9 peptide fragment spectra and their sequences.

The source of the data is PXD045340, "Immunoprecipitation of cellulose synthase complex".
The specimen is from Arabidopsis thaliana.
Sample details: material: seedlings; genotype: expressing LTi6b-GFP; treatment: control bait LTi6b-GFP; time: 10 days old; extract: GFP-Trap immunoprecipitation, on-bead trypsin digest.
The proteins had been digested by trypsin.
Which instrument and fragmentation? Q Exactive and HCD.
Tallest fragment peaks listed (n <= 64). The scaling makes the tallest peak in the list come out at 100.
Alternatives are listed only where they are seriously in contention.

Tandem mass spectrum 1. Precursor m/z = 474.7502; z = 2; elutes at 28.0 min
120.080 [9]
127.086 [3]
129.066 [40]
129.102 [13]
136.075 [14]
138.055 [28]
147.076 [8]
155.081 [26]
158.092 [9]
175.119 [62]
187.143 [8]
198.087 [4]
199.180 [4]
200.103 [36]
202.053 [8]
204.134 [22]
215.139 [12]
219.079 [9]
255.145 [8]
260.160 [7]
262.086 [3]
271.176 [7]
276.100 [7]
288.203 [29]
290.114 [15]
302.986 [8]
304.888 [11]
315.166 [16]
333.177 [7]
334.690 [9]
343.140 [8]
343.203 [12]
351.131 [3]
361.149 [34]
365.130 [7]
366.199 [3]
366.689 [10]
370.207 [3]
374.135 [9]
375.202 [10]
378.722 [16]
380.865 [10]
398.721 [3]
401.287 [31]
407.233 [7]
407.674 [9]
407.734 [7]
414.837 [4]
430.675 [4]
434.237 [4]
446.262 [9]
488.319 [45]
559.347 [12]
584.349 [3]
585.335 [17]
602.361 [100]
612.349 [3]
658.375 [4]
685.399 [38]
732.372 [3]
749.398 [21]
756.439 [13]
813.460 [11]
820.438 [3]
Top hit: AGAM(+15.99)NSLIR [99%]
Calculated mass: 947.4859 Da
Explained intensity: 59%
Bond coverage: 7 of 8
Order not shown by the fragments: A1-G2
Peak annotations:
602.361,y5+
175.119,y1+
488.319,y4+
129.066,b2+
685.399,y6-CH4SO+
200.103,b3+
401.287,y3+
288.203,y2+
749.398,y6+
585.335,y5-NH3+
315.166,int(NSL)
756.439,y7-CH4SO+
343.203,y6-CH4SO++
813.460,y8-CH4SO+
366.689,y6-NH3++
375.202,y6++
219.079,int(AM(+15.99))
158.092,y1-NH3+
271.176,y2-NH3+
276.100,int(GAM(+15.99))
262.086,int(M(+15.99)N)
732.372,y6-NH3+
820.438,y7+
366.199,y6-H2O++
584.349,y5-H2O+

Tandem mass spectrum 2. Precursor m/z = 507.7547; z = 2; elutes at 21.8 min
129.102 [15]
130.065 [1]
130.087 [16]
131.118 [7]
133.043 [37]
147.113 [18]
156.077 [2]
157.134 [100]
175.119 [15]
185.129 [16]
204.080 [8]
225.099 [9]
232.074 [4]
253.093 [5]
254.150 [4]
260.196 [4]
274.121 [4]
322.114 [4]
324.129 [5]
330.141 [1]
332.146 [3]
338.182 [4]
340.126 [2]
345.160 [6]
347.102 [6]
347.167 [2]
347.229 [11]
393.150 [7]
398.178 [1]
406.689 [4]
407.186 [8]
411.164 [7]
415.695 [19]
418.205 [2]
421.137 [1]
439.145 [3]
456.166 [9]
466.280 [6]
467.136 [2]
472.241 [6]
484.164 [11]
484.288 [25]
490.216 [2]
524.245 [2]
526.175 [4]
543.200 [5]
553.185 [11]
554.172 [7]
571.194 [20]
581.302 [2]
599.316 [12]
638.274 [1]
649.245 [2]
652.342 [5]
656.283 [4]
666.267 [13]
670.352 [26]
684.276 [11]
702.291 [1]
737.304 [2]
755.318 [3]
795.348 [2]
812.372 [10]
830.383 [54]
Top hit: ALC(+57.02)ADHSIK [99%]
Calculated mass: 1013.4964 Da
Explained intensity: 77%
Bond coverage: 8 of 8
Order not shown by the fragments: none
Peak annotations:
157.134,a2+
830.383,y7+
133.043,immonium C(cam)
670.352,y6+
484.288,y4+
415.695,y7++
147.113,y1+
130.087,y1-NH3+
185.129,b2+
129.102,y1-H2O+
599.316,y5+
484.164,int(C(+57.02)ADH)
347.229,y3+
812.372,y7-H2O+
225.099,int(HS)
204.080,int(C(+57.02)A-CO)
407.186,y7-NH3++
411.164,int(ADHS)
466.280,y4-H2O+
472.241,y8++
347.102,int(C(+57.02)AD)
345.160,b3+
253.093,int(DH)
652.342,y6-H2O+
324.129,int(ADH)
260.196,y2+
274.121,int(LC(+57.02))
406.689,y7-H2O++
322.114,int(DHS-H2O)
338.182,int(HSI)
232.074,int(C(+57.02)A)
755.318,b7+
340.126,int(DHS)
581.302,y5-H2O+
737.304,b7-H2O+

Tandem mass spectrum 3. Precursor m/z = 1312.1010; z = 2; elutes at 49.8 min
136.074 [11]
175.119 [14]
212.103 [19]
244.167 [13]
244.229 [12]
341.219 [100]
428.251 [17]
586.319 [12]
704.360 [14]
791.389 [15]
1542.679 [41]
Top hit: VISTGPNPEWDESFSWSFESPPK [90%]
Calculated mass: 2622.1914 Da
Explained intensity: 82%
Bond coverage: 6 of 22
Order not shown by the fragments: V1-W10, D11-W16, F18-E19, P22-K23
Peak annotations:
341.219,y3+
1542.679,y13+
212.103,int(PN)
428.251,y4+
791.389,y7+
704.360,y6+
244.167,y2+

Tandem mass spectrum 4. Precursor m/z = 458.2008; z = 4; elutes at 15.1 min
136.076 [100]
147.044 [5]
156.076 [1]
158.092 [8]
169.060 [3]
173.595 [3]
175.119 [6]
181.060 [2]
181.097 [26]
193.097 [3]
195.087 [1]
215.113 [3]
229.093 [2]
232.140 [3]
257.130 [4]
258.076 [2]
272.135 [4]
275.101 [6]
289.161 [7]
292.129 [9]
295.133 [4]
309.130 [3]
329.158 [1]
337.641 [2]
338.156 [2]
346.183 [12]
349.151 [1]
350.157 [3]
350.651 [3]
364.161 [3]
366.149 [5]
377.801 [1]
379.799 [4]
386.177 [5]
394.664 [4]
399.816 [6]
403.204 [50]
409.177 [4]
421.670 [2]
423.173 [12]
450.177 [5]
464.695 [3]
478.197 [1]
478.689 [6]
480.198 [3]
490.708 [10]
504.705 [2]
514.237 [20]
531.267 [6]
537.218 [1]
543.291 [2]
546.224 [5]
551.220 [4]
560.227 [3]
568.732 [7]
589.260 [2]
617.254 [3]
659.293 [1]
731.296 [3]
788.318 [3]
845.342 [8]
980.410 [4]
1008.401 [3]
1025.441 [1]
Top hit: YQGGGGHGGHGGGGYQGGGGR [90%]
Calculated mass: 1828.7738 Da
Explained intensity: 60%
Bond coverage: 9 of 20
Order not shown by the fragments: Y1-Q2, G4-G14
Peak annotations:
136.076,immonium Y
403.204,y5+
514.237,y6-NH3+
346.183,y4+
292.129,b2+
158.092,y1-NH3+
289.161,y3+
568.732,b14++
531.267,y6+
275.101,b2-NH3+
175.119,y1+
386.177,y5-NH3+
272.135,y3-NH3+
232.140,y2+
215.113,y2-NH3+
173.595,y4++
309.130,int(GGGH)
229.093,int(GGGG)
195.087,int(GH)
349.151,b3+
329.158,y4-NH3+

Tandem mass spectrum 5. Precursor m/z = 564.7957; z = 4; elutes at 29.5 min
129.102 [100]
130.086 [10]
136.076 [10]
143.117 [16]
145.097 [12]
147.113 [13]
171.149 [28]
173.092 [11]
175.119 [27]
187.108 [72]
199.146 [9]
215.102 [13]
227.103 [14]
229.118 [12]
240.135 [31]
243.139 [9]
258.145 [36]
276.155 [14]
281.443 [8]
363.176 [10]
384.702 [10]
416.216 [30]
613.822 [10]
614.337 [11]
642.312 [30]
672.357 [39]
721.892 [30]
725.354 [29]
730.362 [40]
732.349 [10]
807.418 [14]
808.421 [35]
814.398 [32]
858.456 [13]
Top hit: KGETPETAVVEEKKPEVEEK [90%]
Calculated mass: 2255.1533 Da
Explained intensity: 66%
Bond coverage: 8 of 19
Order not shown by the fragments: K1-T4, P5-E6, T7-A8, V10-K13, P15-E18
Peak annotations:
129.102,y1-H2O+
730.362,y6+
672.357,y11++
258.145,y2-H2O+
814.398,b8+
642.312,b6+
416.216,b4+
721.892,y12++
725.354,b7-H2O+
171.149,int(VV-CO)
227.103,int(PE)
276.155,y2+
147.113,y1+
858.456,y7+
229.118,int(VE)
145.097,int(TA-CO)
173.092,int(TA)
613.822,y10-H2O++
363.176,b7-H2O++
130.086,y1-NH3+
199.146,int(VV)

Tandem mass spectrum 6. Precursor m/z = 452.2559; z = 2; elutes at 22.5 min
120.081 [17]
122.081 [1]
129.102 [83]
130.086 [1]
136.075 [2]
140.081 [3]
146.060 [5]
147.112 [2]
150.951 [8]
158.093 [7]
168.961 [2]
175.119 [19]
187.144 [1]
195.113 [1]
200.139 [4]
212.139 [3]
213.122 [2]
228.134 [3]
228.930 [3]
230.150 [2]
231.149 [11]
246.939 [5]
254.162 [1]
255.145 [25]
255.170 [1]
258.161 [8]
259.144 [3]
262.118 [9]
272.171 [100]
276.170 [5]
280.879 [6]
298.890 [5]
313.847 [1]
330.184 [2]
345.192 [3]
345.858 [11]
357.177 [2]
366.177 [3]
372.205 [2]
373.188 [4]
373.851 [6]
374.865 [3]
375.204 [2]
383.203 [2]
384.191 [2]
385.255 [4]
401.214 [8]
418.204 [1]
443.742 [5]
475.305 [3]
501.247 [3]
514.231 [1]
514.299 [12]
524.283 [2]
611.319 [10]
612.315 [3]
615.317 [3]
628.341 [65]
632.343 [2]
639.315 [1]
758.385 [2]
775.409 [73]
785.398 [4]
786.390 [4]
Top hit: KFNIEPR [99%]
Calculated mass: 902.4974 Da
Explained intensity: 66%
Bond coverage: 6 of 6
Order not shown by the fragments: none
Peak annotations:
272.171,y2+
775.409,y6+
628.341,y5+
255.145,y2-NH3+
175.119,y1+
120.081,immonium F
514.299,y4+
611.319,y5-NH3+
262.118,int(FN)
401.214,y3+
258.161,b2-H2O+
158.093,y1-NH3+
276.170,b2+
443.742,precursor-NH3++
200.139,int(NI-CO)
373.188,b3-NH3+
259.144,b2-NH3+
615.317,b5-NH3+
228.134,int(NI)
758.385,y6-NH3+
375.204,int(FNI)
383.203,y3-H2O+
372.205,b3-H2O+
357.177,int(NIE)
384.191,y3-NH3+
632.343,b5+
254.162,y2-H2O+

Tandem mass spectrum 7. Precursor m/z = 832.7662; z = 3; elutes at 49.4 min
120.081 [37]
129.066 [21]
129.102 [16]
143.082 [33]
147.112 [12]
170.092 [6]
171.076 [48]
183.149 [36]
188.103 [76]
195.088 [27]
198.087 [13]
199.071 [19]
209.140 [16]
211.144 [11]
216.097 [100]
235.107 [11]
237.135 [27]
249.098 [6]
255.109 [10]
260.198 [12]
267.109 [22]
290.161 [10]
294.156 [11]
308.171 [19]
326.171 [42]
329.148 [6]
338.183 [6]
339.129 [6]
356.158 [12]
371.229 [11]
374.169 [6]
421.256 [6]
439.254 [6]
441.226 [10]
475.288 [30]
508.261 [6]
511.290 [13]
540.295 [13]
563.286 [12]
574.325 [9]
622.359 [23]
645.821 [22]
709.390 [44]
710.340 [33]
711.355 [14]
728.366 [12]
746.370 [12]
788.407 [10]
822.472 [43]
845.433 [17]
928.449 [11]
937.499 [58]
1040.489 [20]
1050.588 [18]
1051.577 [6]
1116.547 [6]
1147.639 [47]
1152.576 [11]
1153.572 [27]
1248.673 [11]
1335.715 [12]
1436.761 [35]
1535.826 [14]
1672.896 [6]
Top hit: NTGTFFGVHVTSTPIDLSFSQIK [99%]
Calculated mass: 2495.2696 Da
Explained intensity: 65%
Bond coverage: 16 of 22
Order not shown by the fragments: N1-T2, G3-T4, F5-V8, S20-Q21
Peak annotations:
216.097,b2+
188.103,a2+
937.499,y8+
1147.639,y10+
709.390,y6+
822.472,y7+
326.171,int(PID)
120.081,immonium F
183.149,int(PI-CO)
1436.761,y13+
475.288,y4+
237.135,int(VH)
622.359,y5+
199.071,b2-NH3+
1050.588,y9+
129.102,y1-H2O+
209.140,int(VH-CO)
1535.826,y14+
198.087,b2-H2O+
260.198,y2+
1335.715,y12+
356.158,b4-H2O+
147.112,y1+
235.107,int(SF)
1248.673,y11+
294.156,int(GVH)
211.144,int(PI)
371.229,y3-NH3+
255.109,b3-H2O+
441.226,int(FGVH)
574.325,y10++
1672.896,y15+
439.254,int(PIDL)
374.169,b4+
338.183,int(HVT)

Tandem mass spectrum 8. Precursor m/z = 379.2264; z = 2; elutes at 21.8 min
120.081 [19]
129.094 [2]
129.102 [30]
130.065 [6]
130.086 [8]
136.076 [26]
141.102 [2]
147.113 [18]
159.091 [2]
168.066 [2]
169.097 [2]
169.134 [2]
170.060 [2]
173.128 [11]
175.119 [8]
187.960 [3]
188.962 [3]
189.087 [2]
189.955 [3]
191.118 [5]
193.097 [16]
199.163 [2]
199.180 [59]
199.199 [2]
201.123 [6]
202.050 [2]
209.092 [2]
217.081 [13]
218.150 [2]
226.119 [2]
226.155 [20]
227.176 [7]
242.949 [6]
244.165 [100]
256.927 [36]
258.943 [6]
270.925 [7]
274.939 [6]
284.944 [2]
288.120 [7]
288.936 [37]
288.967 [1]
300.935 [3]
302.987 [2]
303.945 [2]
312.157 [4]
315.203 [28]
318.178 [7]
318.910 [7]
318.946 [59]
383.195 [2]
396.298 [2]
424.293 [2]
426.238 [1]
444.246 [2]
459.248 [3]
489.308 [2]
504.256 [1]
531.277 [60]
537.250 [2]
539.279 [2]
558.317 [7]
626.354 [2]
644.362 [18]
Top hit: LLSEAPK [99%]
Calculated mass: 756.4382 Da
Explained intensity: 56%
Bond coverage: 6 of 6
Order not shown by the fragments: none
Peak annotations:
244.165,y2+
531.277,y5+
199.180,a2+
129.102,y1-H2O+
315.203,y3+
226.155,y2-H2O+
644.362,y6+
147.113,y1+
217.081,int(SE)
173.128,int(LS-CO)
130.086,y1-NH3+
227.176,b2+
288.120,int(SEA)
201.123,int(LS)
169.097,int(AP)
626.354,y6-H2O+
444.246,y4+
141.102,int(AP-CO)
189.087,int(SE-CO)
426.238,y4-H2O+

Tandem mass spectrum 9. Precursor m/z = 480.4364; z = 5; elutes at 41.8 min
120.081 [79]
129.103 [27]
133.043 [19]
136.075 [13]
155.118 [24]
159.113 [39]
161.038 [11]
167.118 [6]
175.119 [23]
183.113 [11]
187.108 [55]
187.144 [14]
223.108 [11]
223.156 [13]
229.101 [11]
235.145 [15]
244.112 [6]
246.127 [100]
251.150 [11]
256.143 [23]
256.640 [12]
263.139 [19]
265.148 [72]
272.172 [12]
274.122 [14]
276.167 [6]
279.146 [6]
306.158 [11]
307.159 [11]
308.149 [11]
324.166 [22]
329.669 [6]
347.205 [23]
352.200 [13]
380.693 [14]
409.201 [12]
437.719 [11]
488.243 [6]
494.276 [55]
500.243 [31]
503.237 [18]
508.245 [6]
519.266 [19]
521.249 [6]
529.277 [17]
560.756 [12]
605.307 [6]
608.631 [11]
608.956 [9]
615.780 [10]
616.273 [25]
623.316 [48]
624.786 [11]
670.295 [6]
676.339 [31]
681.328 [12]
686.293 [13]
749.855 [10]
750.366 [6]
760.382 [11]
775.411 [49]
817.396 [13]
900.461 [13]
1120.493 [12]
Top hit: HKGSFETIHIQDSTGHEFATR [98%]
Calculated mass: 2397.1462 Da
Explained intensity: 39%
Bond coverage: 13 of 20
Order not shown by the fragments: H1-F5, E6-I8, S13-T14
Peak annotations:
120.081,immonium F
494.276,y4+
623.316,y5+
500.243,y13+++
616.273,y11-NH3++
175.119,y1+
347.205,y3+
519.266,b9++
503.237,y9++
380.693,y6++
352.200,int(TIH)
817.396,y7+
900.461,b8+
409.201,y7++
681.328,y12++
1120.493,y10+
560.756,y10++
760.382,y6+
306.158,b3-NH3+
624.786,y11++
615.780,y11-H2O++
749.855,y13++
605.307,y5-H2O+
276.167,y2+
279.146,b5++